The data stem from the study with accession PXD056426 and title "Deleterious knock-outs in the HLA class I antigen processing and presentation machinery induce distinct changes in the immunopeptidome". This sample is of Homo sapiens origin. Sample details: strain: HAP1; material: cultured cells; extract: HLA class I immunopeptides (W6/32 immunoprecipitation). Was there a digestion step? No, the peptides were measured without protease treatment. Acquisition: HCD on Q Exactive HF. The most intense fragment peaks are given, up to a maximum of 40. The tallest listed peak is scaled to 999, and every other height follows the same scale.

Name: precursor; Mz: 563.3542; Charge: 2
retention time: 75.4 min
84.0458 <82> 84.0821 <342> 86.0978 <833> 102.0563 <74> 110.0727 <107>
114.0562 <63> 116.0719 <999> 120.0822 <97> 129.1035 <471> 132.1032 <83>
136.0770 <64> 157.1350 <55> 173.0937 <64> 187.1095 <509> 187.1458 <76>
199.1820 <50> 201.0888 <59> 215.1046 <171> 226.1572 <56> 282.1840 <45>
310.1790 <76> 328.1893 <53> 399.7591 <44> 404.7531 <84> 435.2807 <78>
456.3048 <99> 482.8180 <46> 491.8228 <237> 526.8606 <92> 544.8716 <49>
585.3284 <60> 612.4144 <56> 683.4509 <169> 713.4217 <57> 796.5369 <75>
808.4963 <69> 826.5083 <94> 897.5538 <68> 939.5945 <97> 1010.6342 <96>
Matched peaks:
y1 +P 116.0719
y2 +A 187.1095
y7^2 399.7591
y8^2 +L 456.3048
b1 +[Acetyl]-A 114.0562
b2 +T 215.1046
b3 +L 328.1893
b5 +KE 585.3284
b6 +K 713.4217
b7 +L 826.5083
b8 +I 939.5945
b9 +A 1010.6342
y3-H2O 282.1840
b3-H2O 310.1790
b7-H2O 808.4963
b7-H2O^2 404.7531
imm. E-H2O 84.0458
imm. K-NH3 84.0821
imm. L/I 86.0978
imm. E 102.0563
Likeliest peptide: [Acetyl]-ATLKEKLIAP
Match confidence: secure, 98%
Could also be: none
Modifications: acetylation on the N-terminus
Precursor mass error: +11.8 ppm
Share of listed intensity explained: 66%
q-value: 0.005
Species: Homo sapiens
Observed mass: 1124.694 Da
Stretches of unproven order: K4-E5